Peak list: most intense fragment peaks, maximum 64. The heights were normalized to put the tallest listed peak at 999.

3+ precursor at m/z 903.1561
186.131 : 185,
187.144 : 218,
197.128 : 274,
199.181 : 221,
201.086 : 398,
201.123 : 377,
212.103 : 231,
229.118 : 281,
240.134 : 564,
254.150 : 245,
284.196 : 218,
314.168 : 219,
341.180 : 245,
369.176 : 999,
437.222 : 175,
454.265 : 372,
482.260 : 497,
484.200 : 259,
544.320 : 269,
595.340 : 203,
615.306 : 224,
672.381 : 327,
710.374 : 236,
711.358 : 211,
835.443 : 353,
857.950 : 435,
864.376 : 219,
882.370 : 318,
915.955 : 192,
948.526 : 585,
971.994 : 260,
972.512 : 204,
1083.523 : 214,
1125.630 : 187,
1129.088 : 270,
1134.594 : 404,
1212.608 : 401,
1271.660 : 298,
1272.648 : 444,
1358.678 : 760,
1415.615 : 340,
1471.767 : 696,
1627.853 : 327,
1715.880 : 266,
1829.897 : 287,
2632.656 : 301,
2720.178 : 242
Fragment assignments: y4 (544.320), y5 (672.381), y6 (835.443), y7 (948.526), y8 (1134.594), y9 (1271.660), y10 (1358.678), y11 (1471.767), y13 (1627.853), y14^2 (857.950), y15 (1829.897), y16^2 (971.994), b3 (284.196), internal PAA (240.134), internal AEL (314.168), internal PAAE (369.176), internal PAAEL (482.260)
Possible identities:
1) ALVPAAELLDSGVISHE(+57.02)LYQQLQR (confidence 0.85)
Modifications: carbamidomethylation on E17
Calculated monoisotopic mass: 2706.4341 Da
Precursor mass error: +4.6 ppm
Matched intensity: 49%
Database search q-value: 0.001
From protein: Plectin (Plec, Q9QXS1)
Residues: 3123-3146
Species: Mus musculus
Stretches of unproven order: A1-V3, P4-L8, G12-V13, Q21-R24

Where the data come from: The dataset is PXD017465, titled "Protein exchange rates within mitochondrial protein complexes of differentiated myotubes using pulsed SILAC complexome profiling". The biological material was derived from Mus musculus. Mitochondria isolated, digitonin-solubilised, blue native PAGE, 48 gel slices, in-gel trypsin digestion, LC-MS/MS on Q Exactive, MaxQuant iBAQ. Digested with trypsin. Instrument: Q Exactive, HCD.